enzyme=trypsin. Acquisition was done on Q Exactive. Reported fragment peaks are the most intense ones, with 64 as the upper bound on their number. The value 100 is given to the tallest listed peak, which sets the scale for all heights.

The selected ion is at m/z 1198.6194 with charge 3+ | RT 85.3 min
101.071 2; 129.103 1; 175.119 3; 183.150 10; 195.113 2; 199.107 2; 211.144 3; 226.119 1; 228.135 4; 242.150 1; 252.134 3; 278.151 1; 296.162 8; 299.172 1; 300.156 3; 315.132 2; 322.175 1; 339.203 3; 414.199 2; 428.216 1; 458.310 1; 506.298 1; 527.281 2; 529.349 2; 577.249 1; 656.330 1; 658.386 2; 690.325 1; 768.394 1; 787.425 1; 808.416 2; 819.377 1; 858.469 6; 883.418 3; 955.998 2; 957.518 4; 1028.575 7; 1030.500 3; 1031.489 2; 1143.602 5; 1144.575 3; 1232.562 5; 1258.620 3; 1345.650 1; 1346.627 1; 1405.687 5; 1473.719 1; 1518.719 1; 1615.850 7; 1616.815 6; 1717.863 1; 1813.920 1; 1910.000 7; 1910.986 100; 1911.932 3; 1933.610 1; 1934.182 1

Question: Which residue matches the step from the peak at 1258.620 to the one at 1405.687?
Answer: Here the gap is 147.067, a match for phenylalanine (F) with its residue mass of 147.068.

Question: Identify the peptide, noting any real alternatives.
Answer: INAEVEKMDMAIQPIPPTPLFDDAVAEEAGILR
Certainty: very high, 99%
Other candidates: none found

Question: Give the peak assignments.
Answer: 175.119 (y1), 458.310 (y4), 529.349 (y5), 658.386 (y6), 787.425 (y7), 858.469 (y8), 957.518 (y9), 1028.575 (y10), 1143.602 (y11), 1258.620 (y12), 1405.687 (y13), 1615.850 (y15), 808.416 (y15^2), 1813.920 (y17), 1910.986 (y18), 955.998 (y18^2), 228.135 (b2), 299.172 (b3), 428.216 (b4), 527.281 (b5), 656.330 (b6), 1030.500 (b9), 1232.562 (b11), 1345.650 (b12), 1473.719 (b13), 183.150 (int PI-CO), 195.113 (int PP), 199.107 (int PT), 211.144 (int PI), 226.119 (int QP), 242.150 (int IQ), 278.151 (int PPT-H2O), 296.162 (int PPT), 300.156 (int AEV), 315.132 (int NAE), 339.203 (int IQP), 414.199 (int NAEV), 506.298 (int PIPPT), 101.071 (Imm-Q)

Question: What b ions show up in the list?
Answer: b2, b3, b4, b5, b6, b9, b11, b12 and b13.

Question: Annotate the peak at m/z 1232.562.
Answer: m/z 1232.562 corresponds to b11, i.e. the first 11 residues (INAEVEKMDMA), charge 1+.

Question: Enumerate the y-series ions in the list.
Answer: y1, y4, y5, y6, y7, y8, y9, y10, y11, y12, y13, y15, y17 and y18.